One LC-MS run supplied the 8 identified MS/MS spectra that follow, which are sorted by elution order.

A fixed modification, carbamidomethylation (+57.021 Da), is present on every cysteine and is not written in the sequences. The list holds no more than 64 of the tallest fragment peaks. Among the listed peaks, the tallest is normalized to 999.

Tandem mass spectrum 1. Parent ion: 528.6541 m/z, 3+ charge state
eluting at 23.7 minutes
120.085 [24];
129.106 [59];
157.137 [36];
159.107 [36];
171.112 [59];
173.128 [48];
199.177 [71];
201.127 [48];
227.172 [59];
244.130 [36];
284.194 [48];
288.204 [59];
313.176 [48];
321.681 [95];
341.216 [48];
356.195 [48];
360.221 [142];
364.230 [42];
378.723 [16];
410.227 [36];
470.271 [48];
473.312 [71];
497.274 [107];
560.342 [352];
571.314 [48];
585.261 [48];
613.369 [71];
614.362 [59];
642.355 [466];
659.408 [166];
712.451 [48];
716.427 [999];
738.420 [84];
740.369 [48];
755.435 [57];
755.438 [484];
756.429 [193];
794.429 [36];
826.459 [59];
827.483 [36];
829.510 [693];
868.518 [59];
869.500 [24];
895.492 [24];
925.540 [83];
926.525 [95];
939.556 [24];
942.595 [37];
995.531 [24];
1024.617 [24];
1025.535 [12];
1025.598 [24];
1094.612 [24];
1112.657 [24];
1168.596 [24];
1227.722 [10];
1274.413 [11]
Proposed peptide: SKLGANAILGVSLAAAK, probability 99%
Ions assigned: 171.11 (int(LG)) | 201.13 (y2-NH3) | 244.13 (int(GVS)) | 284.19 (int(ILG)) | 321.68 (b7++) | 360.22 (y4) | 473.31 (y5) | 560.34 (y6) | 571.31 (b6) | 614.36 (a7) | 642.36 (b7) | 659.41 (y7) | 716.43 (y8) | 738.42 (b8-NH3) | 755.44 (b8) | 829.51 (y9) | 868.52 (b9) | 925.54 (b10) | 942.60 (y10) | 1024.62 (b11) | 1094.61 (b12-NH3)

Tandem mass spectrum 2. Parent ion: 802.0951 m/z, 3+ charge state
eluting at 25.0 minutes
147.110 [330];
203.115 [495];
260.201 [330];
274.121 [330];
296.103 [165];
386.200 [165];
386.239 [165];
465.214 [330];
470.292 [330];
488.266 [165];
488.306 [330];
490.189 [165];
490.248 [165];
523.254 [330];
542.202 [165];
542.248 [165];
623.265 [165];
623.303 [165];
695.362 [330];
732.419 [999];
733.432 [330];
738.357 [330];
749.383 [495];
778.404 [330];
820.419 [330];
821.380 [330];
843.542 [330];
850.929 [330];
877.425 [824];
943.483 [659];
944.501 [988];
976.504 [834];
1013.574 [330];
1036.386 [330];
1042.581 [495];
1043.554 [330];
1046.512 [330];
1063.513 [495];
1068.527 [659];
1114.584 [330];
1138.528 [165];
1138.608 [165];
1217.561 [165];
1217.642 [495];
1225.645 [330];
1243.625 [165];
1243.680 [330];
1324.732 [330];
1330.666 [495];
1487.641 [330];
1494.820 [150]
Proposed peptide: KGVTYAEAGVSVDNGNQLIEVIK, probability 90%
Ions assigned: 260.20 (y2) | 386.24 (b4) | 470.29 (y4-H2O) | 488.31 (y4) | 749.38 (b7) | 820.42 (b8) | 877.43 (b9) | 976.50 (b10) | 1046.51 (b11-NH3) | 1138.61 (y22++) | 1225.65 (y11-NH3) | 1324.73 (y12-NH3)

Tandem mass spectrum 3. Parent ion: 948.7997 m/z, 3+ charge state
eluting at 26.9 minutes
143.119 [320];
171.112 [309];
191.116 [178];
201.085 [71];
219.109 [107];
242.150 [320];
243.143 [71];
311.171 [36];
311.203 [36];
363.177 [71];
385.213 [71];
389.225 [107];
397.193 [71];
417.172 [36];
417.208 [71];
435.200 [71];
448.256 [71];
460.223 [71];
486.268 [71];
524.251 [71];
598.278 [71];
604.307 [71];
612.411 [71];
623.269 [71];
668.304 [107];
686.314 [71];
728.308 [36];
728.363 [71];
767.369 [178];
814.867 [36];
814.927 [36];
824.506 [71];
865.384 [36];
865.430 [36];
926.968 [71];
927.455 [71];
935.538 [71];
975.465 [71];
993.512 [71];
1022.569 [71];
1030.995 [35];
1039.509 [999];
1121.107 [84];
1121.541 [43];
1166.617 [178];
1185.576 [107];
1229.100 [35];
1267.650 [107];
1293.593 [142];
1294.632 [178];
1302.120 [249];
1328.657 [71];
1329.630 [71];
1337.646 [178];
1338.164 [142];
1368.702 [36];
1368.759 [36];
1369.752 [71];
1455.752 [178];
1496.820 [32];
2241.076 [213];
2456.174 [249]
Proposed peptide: AVAFSQYPQFSYSTTGSSINELYRK, probability 99%
Ions assigned: 143.12 (a2) | 171.11 (b2) | 242.15 (b3) | 389.23 (b4) | 604.31 (b6) | 728.36 (y13++) | 767.37 (b7) | 926.97 (y16++) | 935.54 (y7) | 975.47 (b9-NH3) | 1022.57 (y8) | 1031.00 (y18-NH3++) | 1039.51 (y18++) | 1121.54 (b10-H2O) | 1166.62 (y10) | 1267.65 (y11) | 1293.59 (y22-NH3++) | 1302.12 (y22++) | 1328.66 (y23-H2O++) | 1337.65 (y23++) | 1368.70 (y12) | 1455.75 (y13) | 2241.08 (y19) | 2456.17 (y21)

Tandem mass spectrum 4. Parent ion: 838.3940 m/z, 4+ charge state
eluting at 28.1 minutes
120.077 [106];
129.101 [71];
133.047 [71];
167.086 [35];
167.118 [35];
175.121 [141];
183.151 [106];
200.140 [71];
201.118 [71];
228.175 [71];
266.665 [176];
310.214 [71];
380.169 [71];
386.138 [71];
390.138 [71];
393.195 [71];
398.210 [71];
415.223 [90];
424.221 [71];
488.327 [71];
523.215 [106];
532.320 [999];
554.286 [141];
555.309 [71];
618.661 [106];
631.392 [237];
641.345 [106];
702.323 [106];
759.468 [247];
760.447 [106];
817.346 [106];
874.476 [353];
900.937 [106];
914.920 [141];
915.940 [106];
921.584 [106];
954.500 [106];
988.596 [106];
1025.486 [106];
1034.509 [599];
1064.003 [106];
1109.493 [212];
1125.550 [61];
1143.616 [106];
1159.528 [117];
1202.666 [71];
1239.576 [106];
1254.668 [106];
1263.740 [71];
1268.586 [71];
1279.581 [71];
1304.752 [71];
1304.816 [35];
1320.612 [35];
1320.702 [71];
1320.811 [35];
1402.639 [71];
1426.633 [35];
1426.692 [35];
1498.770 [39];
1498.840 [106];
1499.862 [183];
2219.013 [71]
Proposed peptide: RM[Oxidation]HLPGEDTYWQQGISACAVCDGAVPIFR, probability 90%
Ions assigned: 175.12 (y1) | 266.67 (y4++) | 310.21 (int(VPI)) | 532.32 (y4) | 554.29 (b4) | 631.39 (y5) | 874.48 (y8) | 914.92 (b15++) | 1034.51 (y9) | 1109.49 (b19++)

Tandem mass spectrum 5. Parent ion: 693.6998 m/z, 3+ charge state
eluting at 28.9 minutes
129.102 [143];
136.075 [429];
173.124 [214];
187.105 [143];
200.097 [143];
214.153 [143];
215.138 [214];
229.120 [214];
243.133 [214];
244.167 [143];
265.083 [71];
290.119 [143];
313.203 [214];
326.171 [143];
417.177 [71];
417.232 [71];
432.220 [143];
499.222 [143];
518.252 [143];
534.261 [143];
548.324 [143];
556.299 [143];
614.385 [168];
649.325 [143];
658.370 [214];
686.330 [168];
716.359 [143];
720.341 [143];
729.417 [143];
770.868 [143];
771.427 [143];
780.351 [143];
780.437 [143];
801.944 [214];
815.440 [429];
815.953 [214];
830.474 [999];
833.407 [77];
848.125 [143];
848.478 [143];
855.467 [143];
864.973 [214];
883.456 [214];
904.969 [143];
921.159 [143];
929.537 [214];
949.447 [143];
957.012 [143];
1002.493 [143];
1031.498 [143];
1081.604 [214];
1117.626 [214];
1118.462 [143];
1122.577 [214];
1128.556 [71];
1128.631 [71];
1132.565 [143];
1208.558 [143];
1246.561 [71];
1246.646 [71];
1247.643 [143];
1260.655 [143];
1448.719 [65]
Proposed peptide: LEAYVASVESTVTDPVLSAK, probability 90%
Ions assigned: 129.10 (y1-H2O) | 136.08 (Imm-Y) | 215.14 (a2) | 243.13 (b2) | 614.39 (y6) | 716.36 (b7-H2O) | 729.42 (y7) | 801.94 (y16++) | 815.44 (b8-H2O) | 830.47 (y8) | 883.46 (y17++) | 929.54 (y9) | 1031.50 (b10-H2O) | 1117.63 (y11) | 1132.57 (b11-H2O) | 1246.65 (y12)

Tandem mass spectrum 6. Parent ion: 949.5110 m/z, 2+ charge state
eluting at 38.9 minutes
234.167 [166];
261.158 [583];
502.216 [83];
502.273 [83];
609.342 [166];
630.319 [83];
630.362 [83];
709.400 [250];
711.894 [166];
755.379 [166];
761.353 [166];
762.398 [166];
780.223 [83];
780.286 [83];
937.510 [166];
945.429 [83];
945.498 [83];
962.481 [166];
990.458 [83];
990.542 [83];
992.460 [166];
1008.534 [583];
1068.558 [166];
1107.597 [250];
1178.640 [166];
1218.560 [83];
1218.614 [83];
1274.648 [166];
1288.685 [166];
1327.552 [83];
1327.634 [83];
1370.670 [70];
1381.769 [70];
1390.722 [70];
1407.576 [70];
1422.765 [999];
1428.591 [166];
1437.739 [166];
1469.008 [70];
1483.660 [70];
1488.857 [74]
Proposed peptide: FLSQPFAVAEVFTGISGK, probability 90%
Ions assigned: 261.16 (b2) | 709.40 (y7) | 711.89 (y14++) | 937.51 (y9) | 990.54 (y10-H2O) | 1008.53 (y10) | 1107.60 (y11) | 1178.64 (y12) | 1422.77 (y14) | 1437.74 (b13)

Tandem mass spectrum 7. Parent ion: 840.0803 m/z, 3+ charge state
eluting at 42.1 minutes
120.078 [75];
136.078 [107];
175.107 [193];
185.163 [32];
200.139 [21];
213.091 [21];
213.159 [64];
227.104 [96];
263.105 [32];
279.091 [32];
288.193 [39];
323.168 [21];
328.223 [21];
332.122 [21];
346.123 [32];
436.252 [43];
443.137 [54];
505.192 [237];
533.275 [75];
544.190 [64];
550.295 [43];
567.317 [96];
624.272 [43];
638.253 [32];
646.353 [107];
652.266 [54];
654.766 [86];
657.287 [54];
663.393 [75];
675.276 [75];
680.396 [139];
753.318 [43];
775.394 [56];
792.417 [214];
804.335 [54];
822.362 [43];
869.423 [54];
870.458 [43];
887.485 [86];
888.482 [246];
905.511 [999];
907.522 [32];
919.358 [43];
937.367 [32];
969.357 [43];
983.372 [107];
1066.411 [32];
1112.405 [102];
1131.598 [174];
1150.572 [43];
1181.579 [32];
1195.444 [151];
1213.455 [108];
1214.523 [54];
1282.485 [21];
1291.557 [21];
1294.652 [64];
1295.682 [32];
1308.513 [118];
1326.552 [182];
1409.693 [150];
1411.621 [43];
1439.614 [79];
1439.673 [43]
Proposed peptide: GPAPLNLEIPEYDFTDDETLLVG, probability 99%
Ions assigned: 120.08 (Imm-F) | 136.08 (Imm-Y) | 175.11 (y2) | 185.16 (int(LV-CO)) | 213.16 (int(LV)) | 288.19 (y3) | 323.17 (b4) | 328.22 (int(TLL)) | 346.12 (int(DET)) | 436.25 (b5) | 505.19 (int(PEYD)) | 533.28 (b6-NH3) | 550.30 (b6) | 646.35 (b7-NH3) | 663.39 (b7) | 680.40 (int(PLNLEI)) | 775.39 (b8-NH3) | 792.42 (b8) | 887.49 (b9-H2O) | 888.48 (b9-NH3) | 905.51 (b9) | 1131.60 (b11) | 1294.65 (b12) | 1409.69 (b13)

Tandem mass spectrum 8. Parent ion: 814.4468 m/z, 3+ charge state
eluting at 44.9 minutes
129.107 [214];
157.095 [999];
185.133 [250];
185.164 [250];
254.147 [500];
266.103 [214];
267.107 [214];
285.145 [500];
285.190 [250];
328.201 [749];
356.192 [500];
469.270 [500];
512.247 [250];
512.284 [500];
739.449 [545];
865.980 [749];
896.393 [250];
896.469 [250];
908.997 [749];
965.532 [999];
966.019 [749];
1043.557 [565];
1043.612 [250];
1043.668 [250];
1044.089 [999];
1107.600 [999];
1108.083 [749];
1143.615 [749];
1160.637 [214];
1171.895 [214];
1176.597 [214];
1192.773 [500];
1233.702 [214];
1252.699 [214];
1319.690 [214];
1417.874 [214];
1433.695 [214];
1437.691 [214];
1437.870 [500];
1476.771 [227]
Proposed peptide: GVAGAGVISMYDQLQVILFGKKF, probability 90%
Ions assigned: 157.10 (b2) | 356.19 (b5) | 512.28 (b7) | 739.45 (y6) | 909.00 (y15++) | 965.53 (y16++) | 1043.56 (y18++) | 1107.60 (y20++)

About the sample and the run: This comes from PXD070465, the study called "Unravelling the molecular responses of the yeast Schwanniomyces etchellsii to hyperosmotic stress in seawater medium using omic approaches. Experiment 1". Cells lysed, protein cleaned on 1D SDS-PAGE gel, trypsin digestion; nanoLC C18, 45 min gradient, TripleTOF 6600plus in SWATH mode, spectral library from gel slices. Conditions of this sample: organism: Schwanniomyces etchellsii; strain: CECT 11406; material: yeast cells. Digestion was done with trypsin. Data acquired on TripleTOF 6600+.